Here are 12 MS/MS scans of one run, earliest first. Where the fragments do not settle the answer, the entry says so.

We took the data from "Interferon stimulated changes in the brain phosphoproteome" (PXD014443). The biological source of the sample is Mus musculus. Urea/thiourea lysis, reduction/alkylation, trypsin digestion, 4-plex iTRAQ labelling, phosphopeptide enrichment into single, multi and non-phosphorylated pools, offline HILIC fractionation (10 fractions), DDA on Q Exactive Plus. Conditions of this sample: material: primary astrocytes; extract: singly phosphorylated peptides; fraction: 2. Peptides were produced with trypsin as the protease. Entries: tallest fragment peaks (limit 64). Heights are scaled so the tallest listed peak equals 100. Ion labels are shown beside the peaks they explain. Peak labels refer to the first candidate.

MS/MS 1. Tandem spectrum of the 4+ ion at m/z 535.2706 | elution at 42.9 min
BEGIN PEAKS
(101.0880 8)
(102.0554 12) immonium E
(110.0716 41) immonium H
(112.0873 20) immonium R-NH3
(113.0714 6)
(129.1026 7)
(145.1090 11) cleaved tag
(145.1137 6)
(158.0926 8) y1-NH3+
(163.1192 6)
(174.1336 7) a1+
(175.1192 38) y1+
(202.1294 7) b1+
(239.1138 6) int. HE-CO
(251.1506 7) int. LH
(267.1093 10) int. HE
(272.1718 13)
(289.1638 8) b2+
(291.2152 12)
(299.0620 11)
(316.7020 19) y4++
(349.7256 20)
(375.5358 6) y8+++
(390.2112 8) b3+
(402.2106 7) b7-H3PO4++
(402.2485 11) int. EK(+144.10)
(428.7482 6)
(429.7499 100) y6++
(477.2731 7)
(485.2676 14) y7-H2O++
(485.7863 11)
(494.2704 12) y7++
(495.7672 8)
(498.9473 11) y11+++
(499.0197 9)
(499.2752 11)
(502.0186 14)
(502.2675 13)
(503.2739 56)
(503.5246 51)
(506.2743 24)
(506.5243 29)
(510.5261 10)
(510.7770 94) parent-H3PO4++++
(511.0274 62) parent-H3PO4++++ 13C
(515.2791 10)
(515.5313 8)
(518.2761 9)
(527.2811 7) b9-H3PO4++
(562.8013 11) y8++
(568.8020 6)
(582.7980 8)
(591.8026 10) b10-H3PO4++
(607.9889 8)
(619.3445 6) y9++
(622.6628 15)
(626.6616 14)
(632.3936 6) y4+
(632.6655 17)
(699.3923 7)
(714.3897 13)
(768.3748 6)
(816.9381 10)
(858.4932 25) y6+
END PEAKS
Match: (+144.10)-GSTS(+79.97)STRLHEPEK(+144.10)NAR
Match probability: 45%
Alternative assignments: (+144.10)-GSTSS(+79.97)TRLHEPEK(+144.10)NAR, 35%; (+144.10)-GSTSST(+79.97)RLHEPEK(+144.10)NAR, 15%

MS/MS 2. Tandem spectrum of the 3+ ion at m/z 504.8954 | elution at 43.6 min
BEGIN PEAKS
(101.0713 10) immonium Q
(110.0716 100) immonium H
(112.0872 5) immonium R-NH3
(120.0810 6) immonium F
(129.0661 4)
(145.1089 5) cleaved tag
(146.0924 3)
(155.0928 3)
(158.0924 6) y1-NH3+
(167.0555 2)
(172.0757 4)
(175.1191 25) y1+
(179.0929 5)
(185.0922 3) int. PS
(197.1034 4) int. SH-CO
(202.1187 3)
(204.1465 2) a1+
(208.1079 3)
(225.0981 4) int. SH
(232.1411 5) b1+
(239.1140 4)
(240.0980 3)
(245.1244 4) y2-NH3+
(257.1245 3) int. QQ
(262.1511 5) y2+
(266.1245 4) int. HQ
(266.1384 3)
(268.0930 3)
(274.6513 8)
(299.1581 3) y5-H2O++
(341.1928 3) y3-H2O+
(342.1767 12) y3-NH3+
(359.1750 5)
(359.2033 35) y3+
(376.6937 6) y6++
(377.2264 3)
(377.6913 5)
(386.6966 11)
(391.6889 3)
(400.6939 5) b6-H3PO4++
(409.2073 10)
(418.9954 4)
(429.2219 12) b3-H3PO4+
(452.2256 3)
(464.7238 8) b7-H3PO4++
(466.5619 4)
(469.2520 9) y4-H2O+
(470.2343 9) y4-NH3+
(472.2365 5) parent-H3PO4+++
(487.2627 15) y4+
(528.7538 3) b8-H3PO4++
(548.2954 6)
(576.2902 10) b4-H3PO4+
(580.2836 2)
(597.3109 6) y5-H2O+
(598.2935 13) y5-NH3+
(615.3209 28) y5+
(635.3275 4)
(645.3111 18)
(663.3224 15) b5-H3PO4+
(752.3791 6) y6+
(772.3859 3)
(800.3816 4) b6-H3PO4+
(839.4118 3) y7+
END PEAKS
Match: (+144.10)-SQS(+79.97)FSHQQPSR
Match probability: 95%
Alternative assignments: none
Mods: an iTRAQ 4-plex tag on the N-terminus and phosphorylation on S3
Bonds covered: 8 of 10
Source protein: Trafficking protein particle complex subunit 14 (Trappc14, Q3UTZ3)
Residues whose order the peaks leave open: Q2-F4

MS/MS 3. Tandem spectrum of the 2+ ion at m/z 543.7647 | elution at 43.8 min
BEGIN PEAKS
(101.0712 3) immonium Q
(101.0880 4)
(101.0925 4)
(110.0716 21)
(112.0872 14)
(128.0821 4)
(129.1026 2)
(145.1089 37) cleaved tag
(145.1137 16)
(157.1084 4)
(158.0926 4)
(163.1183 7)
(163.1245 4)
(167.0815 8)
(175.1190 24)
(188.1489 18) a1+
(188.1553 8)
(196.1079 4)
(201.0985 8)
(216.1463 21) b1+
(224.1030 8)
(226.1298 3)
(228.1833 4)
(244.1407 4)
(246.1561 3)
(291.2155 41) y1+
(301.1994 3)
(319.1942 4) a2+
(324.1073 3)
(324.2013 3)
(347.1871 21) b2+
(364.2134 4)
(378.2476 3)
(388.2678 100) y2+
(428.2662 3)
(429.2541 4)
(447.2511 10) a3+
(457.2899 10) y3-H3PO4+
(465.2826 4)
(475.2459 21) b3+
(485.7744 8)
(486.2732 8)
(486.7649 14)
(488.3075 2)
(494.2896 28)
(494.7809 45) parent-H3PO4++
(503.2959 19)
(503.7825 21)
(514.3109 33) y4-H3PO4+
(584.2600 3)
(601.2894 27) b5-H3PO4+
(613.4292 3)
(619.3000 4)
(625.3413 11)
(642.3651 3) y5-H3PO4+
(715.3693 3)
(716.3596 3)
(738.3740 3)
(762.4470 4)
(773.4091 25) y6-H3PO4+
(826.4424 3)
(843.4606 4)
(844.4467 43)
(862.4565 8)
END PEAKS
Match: (+144.10)-AMQGS(+79.97)PK(+144.10)
Match probability: 99%
Alternative assignments: none
Mods: an iTRAQ 4-plex tag on the N-terminus, phosphorylation on S5 and an iTRAQ 4-plex tag on K7
Bonds covered: 5 of 6
Source protein: Homeobox protein ARX (Arx, O35085)
Residues whose order the peaks leave open: G4-S5

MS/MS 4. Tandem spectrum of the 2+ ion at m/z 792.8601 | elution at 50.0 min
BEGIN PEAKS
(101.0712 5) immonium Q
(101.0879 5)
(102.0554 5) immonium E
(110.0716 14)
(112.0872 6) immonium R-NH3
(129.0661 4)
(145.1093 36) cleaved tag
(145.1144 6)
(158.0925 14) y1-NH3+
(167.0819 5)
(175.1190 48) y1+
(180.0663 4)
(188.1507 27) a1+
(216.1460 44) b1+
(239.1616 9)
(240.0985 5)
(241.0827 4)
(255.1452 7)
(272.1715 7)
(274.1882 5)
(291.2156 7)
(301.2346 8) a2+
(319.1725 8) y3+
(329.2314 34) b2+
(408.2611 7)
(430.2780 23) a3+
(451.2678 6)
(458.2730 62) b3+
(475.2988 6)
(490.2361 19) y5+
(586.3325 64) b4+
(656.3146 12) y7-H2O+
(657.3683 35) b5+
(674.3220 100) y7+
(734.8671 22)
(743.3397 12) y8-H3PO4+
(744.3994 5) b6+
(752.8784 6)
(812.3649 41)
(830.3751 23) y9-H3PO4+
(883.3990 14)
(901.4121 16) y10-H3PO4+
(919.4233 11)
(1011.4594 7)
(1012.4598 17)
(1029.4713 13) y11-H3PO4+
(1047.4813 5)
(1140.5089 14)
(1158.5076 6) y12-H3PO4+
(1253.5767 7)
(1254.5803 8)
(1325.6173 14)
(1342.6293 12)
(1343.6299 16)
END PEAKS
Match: (+144.10)-ALEQASS(+79.97)PSGNGSR
Match probability: 98%
Alternative assignments: none
Mods: an iTRAQ 4-plex tag on the N-terminus and phosphorylation on S7
Bonds covered: 10 of 13
Source protein: Three-prime repair exonuclease 1 (Trex1, Q91XB0)
Residues whose order the peaks leave open: P8-S9, G10-N11, G12-S13

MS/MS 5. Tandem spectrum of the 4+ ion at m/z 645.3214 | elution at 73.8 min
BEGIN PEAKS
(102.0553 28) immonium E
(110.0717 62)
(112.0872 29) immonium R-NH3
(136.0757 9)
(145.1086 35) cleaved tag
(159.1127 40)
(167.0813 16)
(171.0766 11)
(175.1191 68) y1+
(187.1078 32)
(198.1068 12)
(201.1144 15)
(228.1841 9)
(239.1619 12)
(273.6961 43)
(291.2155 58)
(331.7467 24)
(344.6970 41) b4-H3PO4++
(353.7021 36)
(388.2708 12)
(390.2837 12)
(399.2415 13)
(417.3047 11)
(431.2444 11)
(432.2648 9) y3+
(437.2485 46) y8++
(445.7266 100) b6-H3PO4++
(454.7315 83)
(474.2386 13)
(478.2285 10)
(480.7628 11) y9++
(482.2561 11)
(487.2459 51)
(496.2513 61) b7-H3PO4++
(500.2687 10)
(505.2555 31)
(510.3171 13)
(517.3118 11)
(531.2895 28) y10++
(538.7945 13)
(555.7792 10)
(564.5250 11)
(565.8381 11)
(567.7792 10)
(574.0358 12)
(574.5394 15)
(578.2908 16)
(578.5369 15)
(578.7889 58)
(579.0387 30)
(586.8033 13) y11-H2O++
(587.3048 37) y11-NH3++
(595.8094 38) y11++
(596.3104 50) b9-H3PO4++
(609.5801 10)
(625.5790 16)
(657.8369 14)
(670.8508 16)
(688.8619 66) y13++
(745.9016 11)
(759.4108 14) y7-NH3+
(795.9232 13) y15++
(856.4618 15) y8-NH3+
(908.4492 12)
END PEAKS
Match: (+144.10)-S(+79.97)K(+144.10)SDSDTLSVETSPSSVATRR
Match probability: 45%
Alternative assignments: (+144.10)-SK(+144.10)S(+79.97)DSDTLSVETSPSSVATRR, 20%; (+144.10)-SK(+144.10)SDS(+79.97)DTLSVETSPSSVATRR, 20%; (+144.10)-SK(+144.10)SDSDT(+79.97)LSVETSPSSVATRR, 10%
Source protein: DNA (cytosine-5)-methyltransferase 1 (Dnmt1, P13864)

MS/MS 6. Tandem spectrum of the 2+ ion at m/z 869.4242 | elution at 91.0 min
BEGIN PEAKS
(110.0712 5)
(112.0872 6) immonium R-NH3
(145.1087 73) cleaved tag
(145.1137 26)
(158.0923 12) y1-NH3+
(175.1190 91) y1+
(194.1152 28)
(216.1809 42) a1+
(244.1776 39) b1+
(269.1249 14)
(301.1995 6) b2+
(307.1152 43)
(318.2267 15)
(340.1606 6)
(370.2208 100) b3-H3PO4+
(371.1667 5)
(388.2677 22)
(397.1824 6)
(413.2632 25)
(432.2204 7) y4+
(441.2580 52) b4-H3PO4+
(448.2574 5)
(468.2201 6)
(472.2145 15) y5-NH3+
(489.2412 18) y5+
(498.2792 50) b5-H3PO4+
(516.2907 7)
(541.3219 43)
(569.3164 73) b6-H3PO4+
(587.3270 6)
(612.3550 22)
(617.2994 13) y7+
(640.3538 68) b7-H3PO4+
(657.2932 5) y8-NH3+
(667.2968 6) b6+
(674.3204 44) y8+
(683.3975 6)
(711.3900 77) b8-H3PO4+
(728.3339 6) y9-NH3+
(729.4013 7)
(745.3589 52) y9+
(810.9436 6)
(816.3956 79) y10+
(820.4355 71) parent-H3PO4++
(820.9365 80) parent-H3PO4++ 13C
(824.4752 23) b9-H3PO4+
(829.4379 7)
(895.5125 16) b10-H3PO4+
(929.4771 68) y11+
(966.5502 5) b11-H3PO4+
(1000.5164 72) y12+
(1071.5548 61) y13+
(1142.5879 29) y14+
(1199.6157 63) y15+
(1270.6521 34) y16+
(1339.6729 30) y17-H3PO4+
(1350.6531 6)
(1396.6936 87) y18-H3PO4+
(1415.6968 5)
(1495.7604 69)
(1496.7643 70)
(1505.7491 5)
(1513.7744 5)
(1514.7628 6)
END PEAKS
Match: (+144.10)-VGS(+79.97)AGAAALAAGGAGGAER
Match probability: 99%
Alternative assignments: none
Mods: an iTRAQ 4-plex tag on the N-terminus and phosphorylation on S3
Bonds covered: 15 of 18
Source protein: Cytoplasmic dynein 2 intermediate chain 2 (Dync2i2, Q5U4F6)
Residues whose order the peaks leave open: G13-A14, G16-E18

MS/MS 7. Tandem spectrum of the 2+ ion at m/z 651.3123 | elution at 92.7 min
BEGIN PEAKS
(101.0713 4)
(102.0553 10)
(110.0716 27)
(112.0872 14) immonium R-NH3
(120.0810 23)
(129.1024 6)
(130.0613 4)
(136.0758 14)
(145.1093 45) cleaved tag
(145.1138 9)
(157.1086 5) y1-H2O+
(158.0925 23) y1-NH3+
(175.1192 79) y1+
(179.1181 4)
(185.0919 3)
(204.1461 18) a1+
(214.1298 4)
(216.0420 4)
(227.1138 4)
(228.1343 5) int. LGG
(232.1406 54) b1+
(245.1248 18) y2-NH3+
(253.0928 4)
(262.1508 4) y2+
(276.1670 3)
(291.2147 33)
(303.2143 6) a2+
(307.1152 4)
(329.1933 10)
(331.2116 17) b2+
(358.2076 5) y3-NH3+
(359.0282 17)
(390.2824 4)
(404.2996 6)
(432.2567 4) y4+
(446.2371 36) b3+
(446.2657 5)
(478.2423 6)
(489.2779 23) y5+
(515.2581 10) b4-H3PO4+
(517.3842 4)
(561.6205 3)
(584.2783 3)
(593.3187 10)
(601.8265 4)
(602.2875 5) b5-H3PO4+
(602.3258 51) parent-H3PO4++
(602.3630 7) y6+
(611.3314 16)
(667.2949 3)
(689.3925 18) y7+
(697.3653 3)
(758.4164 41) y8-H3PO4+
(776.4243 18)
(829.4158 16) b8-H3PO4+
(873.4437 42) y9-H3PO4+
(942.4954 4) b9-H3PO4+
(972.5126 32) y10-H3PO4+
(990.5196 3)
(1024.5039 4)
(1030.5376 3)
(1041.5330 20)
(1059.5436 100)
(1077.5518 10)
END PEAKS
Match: (+144.10)-SVDS(+79.97)SLGGLSR
Match probability: 95%
Alternative assignments: none
Mods: an iTRAQ 4-plex tag on the N-terminus and phosphorylation on S4
Bonds covered: 9 of 10
Source protein: Integrin beta-1-binding protein 1 (Itgb1bp1, O35671)
Residues whose order the peaks leave open: G8-L9

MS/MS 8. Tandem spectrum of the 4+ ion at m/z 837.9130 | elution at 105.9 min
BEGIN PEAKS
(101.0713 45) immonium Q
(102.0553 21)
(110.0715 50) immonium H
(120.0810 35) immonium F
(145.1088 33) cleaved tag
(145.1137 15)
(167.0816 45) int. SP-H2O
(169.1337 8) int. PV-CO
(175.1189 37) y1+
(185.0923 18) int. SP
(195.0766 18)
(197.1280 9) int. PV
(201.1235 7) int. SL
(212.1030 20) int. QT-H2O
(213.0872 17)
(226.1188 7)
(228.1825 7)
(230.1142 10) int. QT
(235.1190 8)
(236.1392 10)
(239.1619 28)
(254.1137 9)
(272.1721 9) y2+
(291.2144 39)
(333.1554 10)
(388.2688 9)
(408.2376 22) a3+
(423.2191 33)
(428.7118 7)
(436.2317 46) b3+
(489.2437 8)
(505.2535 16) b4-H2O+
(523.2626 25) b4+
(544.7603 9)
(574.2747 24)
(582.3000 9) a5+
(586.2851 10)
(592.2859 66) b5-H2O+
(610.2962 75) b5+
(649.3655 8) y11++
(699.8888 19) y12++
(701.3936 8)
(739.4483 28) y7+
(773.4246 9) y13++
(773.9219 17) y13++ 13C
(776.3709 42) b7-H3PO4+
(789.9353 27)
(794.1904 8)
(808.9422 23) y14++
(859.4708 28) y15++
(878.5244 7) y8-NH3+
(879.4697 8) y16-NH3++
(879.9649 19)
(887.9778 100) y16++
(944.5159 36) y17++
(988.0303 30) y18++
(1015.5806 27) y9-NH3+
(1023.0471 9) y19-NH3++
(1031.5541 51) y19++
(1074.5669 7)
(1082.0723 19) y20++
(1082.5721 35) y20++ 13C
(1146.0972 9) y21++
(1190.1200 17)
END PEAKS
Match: (+144.10)-SGFSSPS(+79.97)PSQTSSLGTAFTQHHRPVITGPR
Match probability: 85%
Alternative assignments: (+144.10)-SGFSSPSPS(+79.97)QTSSLGTAFTQHHRPVITGPR, 5%
Mods: an iTRAQ 4-plex tag on the N-terminus and phosphorylation on S7
Bonds covered: 17 of 29
Source protein: Nuclear factor 1 A-type (Nfia, Q02780)
Residues whose order the peaks leave open: S1-F3, P6-S9, Q20-R23, P24-G28

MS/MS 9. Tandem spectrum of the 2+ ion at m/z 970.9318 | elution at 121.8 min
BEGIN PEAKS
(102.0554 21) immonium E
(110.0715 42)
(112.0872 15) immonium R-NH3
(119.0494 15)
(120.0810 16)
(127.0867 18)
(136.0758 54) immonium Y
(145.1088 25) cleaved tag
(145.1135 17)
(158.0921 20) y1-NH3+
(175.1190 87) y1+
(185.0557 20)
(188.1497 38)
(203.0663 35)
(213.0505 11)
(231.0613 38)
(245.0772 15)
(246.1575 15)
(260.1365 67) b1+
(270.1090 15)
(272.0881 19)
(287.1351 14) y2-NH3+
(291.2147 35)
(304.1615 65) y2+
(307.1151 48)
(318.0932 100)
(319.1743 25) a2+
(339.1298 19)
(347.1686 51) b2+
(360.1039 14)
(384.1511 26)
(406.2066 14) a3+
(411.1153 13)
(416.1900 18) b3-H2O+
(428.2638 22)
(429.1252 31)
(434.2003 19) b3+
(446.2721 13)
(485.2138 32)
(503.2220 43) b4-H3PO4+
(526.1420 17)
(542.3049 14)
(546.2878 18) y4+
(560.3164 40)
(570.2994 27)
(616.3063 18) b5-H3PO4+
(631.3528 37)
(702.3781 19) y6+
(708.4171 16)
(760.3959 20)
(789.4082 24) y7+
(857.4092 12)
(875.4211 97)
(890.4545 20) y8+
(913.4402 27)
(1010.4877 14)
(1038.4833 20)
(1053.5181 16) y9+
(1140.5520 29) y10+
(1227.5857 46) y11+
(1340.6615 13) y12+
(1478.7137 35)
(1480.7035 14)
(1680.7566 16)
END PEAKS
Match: (+144.10)-DSSS(+79.97)LSSYTSGVLEER
Match probability: 95%
Alternative assignments: none
Mods: an iTRAQ 4-plex tag on the N-terminus and phosphorylation on S4
Bonds covered: 13 of 15
Source protein: Cdc42 effector protein 4 (Cdc42ep4, Q9JM96)
Residues whose order the peaks leave open: G11-V12, L13-E14

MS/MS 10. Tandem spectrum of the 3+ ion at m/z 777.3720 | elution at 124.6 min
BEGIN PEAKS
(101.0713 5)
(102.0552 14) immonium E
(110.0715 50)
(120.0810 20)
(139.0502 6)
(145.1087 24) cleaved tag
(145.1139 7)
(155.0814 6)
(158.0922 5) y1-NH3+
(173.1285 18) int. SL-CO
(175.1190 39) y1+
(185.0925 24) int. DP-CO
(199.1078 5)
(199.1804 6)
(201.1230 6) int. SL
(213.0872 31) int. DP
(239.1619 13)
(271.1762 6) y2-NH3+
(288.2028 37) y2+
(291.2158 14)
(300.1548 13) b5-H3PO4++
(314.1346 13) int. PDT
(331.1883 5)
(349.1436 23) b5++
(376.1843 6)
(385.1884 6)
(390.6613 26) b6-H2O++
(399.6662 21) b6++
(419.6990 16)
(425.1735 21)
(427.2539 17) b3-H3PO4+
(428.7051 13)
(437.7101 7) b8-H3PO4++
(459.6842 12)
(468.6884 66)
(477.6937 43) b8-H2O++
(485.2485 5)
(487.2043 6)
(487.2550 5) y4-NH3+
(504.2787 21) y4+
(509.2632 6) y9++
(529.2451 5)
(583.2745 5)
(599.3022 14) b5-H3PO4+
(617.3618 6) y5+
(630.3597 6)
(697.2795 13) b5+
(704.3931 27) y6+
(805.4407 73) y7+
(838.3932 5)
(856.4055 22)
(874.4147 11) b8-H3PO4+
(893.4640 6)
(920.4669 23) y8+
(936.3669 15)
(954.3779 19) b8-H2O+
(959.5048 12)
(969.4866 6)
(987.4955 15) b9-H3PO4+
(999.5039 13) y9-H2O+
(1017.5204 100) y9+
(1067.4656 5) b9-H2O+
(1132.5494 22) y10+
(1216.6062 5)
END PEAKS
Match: (+144.10)-RGS(+79.97)GDTSSLIDPDTSLSELR
Match probability: 99%
Alternative assignments: none
Mods: an iTRAQ 4-plex tag on the N-terminus and phosphorylation on S3
Bonds covered: 11 of 19
Source protein: Leucine-rich repeat flightless-interacting protein 2 (Lrrfip2, Q91WK0)
Residues whose order the peaks leave open: R1-D5, S7-I10, S17-E18

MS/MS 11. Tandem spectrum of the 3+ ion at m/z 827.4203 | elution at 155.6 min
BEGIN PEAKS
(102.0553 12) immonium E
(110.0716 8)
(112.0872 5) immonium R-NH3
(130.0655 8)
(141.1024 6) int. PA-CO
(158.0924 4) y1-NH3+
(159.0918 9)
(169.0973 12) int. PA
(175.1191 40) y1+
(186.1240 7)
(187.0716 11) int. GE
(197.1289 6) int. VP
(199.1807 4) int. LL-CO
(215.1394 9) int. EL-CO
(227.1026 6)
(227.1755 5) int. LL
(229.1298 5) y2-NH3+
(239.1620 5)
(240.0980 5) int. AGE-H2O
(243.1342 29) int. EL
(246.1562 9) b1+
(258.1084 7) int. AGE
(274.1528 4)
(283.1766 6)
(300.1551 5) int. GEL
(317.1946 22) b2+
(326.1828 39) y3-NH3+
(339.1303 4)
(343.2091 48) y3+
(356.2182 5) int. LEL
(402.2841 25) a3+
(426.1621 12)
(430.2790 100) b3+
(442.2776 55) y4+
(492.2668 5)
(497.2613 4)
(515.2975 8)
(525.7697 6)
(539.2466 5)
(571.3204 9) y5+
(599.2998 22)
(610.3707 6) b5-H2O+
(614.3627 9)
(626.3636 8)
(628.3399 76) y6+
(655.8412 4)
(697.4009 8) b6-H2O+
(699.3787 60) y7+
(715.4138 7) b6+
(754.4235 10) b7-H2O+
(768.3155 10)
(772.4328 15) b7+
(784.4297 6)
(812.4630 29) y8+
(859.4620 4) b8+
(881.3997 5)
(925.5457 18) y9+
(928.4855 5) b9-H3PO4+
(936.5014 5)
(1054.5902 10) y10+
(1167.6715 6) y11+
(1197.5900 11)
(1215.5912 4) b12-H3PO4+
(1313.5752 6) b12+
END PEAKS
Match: (+144.10)-TALPTSGSS(+79.97)TGELELLAGEVPAR
Match probability: 85%
Alternative assignments: (+144.10)-TALPTSGS(+79.97)STGELELLAGEVPAR, 5%
Mods: an iTRAQ 4-plex tag on the N-terminus and phosphorylation on S9
Bonds covered: 16 of 22
Source protein: Epsin-1 (Epn1, Q80VP1)
Residues whose order the peaks leave open: P4-S6, S9-E12, P21-A22

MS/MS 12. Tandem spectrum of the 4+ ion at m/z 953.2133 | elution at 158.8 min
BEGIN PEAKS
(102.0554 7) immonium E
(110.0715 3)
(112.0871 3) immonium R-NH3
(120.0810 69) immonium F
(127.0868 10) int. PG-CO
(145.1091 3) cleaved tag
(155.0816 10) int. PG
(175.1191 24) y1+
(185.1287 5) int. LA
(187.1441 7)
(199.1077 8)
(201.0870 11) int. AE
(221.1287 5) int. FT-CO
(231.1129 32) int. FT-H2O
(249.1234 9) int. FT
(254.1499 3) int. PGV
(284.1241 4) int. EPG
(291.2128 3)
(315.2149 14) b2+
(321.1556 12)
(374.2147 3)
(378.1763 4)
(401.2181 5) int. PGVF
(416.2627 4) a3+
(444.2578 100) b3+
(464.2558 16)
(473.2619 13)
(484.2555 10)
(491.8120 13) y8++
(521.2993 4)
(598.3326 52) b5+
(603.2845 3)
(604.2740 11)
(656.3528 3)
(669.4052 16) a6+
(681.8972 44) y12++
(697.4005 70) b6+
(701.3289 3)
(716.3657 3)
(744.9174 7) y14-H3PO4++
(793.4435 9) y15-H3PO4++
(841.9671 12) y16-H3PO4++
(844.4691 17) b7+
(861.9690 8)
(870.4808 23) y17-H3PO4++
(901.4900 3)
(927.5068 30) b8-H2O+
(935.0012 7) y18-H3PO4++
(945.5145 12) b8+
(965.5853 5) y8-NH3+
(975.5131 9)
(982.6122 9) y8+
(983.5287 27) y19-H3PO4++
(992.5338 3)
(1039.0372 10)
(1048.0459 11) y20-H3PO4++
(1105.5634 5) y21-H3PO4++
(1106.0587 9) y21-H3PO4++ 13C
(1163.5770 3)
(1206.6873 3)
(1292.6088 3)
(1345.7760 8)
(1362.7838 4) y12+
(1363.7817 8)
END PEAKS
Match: (+144.10)-GLEPGVFTLAEEDDEPEGPPGS(+79.97)PGPEPQTVLLRR
Match probability: 99%
Alternative assignments: none
Mods: an iTRAQ 4-plex tag on the N-terminus and phosphorylation on S22
Bonds covered: 9 of 33
Source protein: Anoctamin-8 (Ano8, Q6PB70)
Residues whose order the peaks leave open: G1-L2, P4-G5, L9-S22, P23-E26, P27-R33